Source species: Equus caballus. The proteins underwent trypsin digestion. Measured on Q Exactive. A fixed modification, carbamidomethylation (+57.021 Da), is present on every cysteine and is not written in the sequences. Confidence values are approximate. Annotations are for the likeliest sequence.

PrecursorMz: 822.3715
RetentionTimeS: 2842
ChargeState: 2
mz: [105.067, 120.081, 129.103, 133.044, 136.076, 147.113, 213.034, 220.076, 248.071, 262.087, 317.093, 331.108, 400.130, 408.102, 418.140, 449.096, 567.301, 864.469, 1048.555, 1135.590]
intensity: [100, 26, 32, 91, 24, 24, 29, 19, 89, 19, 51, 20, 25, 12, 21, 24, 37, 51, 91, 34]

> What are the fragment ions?
147.113 y1 | 567.301 y4 | 864.469 y7 | 1048.555 y9 | 1135.590 y10 | 248.071 b2 | 408.102 b3 | 129.103 y1-18 | 220.076 a2 | 262.087 int(CT) | 120.081 immonium F | 133.044 immonium C(cam)

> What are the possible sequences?
1) SCCTSPSPTVCFLK, very strong